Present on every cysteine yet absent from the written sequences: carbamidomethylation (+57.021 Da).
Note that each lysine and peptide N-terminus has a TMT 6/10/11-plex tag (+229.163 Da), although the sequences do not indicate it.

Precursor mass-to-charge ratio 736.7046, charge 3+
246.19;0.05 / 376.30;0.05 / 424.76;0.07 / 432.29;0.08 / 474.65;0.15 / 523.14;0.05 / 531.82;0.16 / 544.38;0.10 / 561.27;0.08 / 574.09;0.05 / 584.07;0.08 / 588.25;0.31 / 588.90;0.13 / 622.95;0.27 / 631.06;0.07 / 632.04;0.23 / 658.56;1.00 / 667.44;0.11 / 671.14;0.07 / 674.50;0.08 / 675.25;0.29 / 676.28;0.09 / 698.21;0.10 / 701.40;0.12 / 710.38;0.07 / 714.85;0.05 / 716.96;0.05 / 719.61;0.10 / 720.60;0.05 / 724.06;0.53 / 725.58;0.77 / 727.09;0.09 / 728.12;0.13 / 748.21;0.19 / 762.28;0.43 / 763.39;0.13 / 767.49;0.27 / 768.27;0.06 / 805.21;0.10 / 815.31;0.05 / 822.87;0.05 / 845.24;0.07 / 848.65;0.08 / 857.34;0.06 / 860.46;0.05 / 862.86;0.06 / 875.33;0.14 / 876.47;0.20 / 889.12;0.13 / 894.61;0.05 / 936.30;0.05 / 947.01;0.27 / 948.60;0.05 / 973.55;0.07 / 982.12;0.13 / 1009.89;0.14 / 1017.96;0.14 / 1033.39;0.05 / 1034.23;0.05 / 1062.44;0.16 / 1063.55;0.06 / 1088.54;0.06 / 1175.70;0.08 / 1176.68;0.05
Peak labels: y_2 +AR (246.19); y_4 +DA (432.29); y_5 +E (561.27); y_6 +N (675.25); y_7 +S (762.28); y_8 +L (875.33); y_10 +SA (1033.39); b_4 (701.40); b_7 +FVD (1062.44); b_7++ (531.82); b_8++ +I (588.25); b_9++ +S (632.04); b_10++ +A (667.44); b_11++ +L (724.06); b_12++ +S (767.49); b_14++ +NE (889.12); b_16++ +DA (982.12); b_17++ +A (1017.96); y_8-H2O (857.34); b_10-H2O++ (658.56); b_11-H2O++ (714.85); b_13-H2O++ (815.31); b_9-H2O++ or y_12-NH3++ (622.95); y_6 M+1 (676.28); y_7 M+1 (763.39); b_7 M+1 (1063.55)
Sequences that fit:
1) EVENFVDISALSNEDAAR, probability 99%
Modifications: only the fixed ones
Elemental formula: C91[13C]4H151N24[15N]O35
Calculated monoisotopic mass: 2207.0909 Da
Precursor error: +0.5 ppm
Intensity explained: 56%
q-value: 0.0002
Precursor neutral mass: 2207.092 Da

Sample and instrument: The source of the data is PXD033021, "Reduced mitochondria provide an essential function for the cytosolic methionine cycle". The sample derives from Paratrimastix pyriformis. Sample conditions: material: cells; tmt channels: differential centrifugation subcellular fractions (LOPIT). Protease used: trypsin. Spectra were acquired by CID fragmentation; the instrument was Orbitrap Fusion. The fragment scans are low resolution (about ±0.5 m/z).